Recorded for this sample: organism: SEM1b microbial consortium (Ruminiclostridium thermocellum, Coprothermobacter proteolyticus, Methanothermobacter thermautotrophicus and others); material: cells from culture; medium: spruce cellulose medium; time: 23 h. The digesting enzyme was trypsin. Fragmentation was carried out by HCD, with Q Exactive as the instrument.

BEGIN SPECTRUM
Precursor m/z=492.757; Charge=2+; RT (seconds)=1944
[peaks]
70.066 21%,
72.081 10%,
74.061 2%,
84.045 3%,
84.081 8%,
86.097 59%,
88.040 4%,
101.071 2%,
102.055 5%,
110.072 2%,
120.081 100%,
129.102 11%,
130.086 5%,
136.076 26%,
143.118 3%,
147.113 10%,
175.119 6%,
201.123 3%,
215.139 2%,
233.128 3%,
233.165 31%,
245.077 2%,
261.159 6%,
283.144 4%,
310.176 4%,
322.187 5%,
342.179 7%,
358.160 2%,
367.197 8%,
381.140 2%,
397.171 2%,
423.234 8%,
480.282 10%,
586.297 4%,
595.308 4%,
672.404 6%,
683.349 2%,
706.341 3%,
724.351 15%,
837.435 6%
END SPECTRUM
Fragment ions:
| m/z | ion |
|---|---|
| 147.113 | y1 |
| 310.176 | y2 |
| 367.197 | y3 |
| 480.282 | y4 |
| 595.308 | y5 |
| 724.351 | y6 |
| 837.435 | y7 |
| 261.159 | b2 |
| 129.102 | y1-H2O |
| 130.086 | y1-NH3 |
| 706.341 | y6-H2O |
| 233.165 | a2 |
| 245.077 | ED internal |
| 358.160 | LED internal |
| 84.045 | imm. E-H2O |
| 84.081 | imm. K-NH3 |
| 86.097 | imm. L/I |
| 88.040 | imm. D |
| 102.055 | imm. E |
| 120.081 | imm. F |
| 136.076 | imm. Y |
Assignment: FLEDIGYK, probability 99%
Chemical formula: C47H69N9O14
Monoisotopic mass: 983.4964 Da
Share of listed intensity explained: 77%
Bonds covered: 7 of 7
From protein: Predicted ATP-dependent carboligase, ATP-grasp superfamily (SAMN05660923_01027, A0A1H2V729)
Location: 259-266
Protein's organism: Tepidimicrobium xylanilyticum
Measured neutral mass: 983.499 Da
Order not fixed by the main ion series: none